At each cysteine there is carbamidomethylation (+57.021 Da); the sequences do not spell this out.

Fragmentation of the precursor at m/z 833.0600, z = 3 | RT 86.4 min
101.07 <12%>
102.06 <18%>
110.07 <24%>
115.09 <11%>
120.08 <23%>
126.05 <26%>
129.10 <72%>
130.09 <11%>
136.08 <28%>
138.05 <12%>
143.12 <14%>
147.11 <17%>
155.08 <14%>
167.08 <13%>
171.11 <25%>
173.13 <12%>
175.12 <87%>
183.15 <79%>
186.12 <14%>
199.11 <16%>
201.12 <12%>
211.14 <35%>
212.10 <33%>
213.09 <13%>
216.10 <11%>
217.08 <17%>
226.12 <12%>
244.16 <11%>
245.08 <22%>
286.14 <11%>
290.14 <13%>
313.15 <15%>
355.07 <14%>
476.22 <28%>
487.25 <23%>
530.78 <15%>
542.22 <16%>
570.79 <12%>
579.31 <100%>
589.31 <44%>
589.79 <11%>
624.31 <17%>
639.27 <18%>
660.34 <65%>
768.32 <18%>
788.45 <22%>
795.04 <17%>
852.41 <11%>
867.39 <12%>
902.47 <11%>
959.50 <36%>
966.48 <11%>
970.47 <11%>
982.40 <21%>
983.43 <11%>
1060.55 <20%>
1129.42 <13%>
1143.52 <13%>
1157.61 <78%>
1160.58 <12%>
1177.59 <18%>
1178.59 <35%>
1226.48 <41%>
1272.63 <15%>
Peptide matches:
1. LPPNTNDEVDEDPTGNKALWDR via the M+1 peak	0.90
PTMs: none | Matched intensity: 58% | Protein: Splicing factor 3B subunit 3 (SF3B3, Q15393) | Taxon: Homo sapiens | Observed mass: 2496.158 Da (M+1 peak)
Interpreted peaks: y10 2+ 579.31, y1 175.12, a2 183.15, y10 1157.61, y5 660.34, y4 589.31, y8 959.50, b2 211.14, PN internal 212.10, y3 476.22, PT-CO internal 171.11, y6 788.45, DE internal 245.08, y9 1060.55, PPNTND internal 639.27, Imm-E 102.06, DE-CO internal 217.08, PT internal 199.11, PNTND internal 542.22, y11 1272.63, PNT internal 313.15, y9 2+ 530.78, y2 290.14, y20 2+ 1143.52, DP internal 213.09, y10-NH3 2+ 570.79, NT internal 216.10, y7 902.47

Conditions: Species of origin: Homo sapiens. Experimental condition: material: peripheral blood mononuclear cells; treatment: inflammatory stimulation; extract: nuclear proteins; method: Q Exactive LC-MS/MS. Protease used: trypsin. The technique used to fragment the peptides was HCD.